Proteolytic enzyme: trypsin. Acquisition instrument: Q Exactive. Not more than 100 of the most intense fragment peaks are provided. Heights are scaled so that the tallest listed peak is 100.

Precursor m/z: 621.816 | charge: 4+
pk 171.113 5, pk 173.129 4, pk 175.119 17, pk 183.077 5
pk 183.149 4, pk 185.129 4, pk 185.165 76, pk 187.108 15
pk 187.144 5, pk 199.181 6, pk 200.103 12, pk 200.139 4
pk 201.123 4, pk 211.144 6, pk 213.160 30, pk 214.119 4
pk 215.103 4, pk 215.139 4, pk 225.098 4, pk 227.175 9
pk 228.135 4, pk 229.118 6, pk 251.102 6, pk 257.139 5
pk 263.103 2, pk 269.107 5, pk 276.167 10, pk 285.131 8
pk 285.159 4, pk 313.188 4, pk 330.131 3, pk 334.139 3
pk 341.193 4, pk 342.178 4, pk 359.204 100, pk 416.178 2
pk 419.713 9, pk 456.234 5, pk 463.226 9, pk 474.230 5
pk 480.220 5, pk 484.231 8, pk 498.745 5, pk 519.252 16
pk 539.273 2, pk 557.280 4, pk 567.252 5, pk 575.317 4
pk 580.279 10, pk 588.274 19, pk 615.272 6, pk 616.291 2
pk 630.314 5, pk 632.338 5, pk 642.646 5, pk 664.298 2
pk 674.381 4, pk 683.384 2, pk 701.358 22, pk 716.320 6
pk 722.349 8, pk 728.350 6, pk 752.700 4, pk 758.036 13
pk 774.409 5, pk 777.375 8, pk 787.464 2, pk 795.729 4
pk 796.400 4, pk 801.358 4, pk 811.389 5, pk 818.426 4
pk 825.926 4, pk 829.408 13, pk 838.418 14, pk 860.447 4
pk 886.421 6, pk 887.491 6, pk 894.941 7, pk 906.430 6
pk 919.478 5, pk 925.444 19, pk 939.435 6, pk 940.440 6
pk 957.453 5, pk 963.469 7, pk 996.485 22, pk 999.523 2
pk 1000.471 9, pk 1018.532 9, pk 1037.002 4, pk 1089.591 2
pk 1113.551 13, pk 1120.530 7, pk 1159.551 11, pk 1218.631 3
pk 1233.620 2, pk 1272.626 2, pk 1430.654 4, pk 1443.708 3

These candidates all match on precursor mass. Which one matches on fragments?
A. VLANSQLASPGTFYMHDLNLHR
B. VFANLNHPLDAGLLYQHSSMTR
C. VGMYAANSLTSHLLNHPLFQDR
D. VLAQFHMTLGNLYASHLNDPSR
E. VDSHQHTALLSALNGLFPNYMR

(D)
For the b and y ions, the match counts are 4 for A, 4 for B, 2 for C, 23 for D and 4 for E.

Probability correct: 99%
What each peak is: [(359.204, "y3"), (185.165, "a2"), (213.160, "b2"), (996.485, "y9"), (701.358, "y6"), (588.274, "y5"), (925.444, "y8"), (175.119, "y1"), (838.418, "y7"), (758.036, "y20+++"), (200.103, "internal-AQ"), (1159.551, "y10"), (580.279, "y10++"), (419.713, "y7++"), (463.226, "y8++"), (722.349, "y13++"), (484.231, "internal-AQFH"), (894.941, "y16++"), (963.469, "y17++"), (886.421, "y16-NH3++"), (498.745, "y9++"), (642.646, "y17+++"), (187.144, "internal-TL-CO"), (171.113, "internal-LG"), (269.107, "internal-HM"), (480.220, "internal-HLND"), (474.230, "y4"), (342.178, "y3-NH3"), (795.729, "y21+++"), (215.139, "internal-TL"), (228.135, "internal-NL"), (200.139, "internal-NL-CO"), (185.129, "internal-LA"), (1037.002, "y18++"), (313.188, "internal-LAQ"), (341.193, "y3-H2O"), (225.098, "internal-SH"), (1443.708, "y13"), (1272.626, "y11"), (416.178, "internal-FHM")]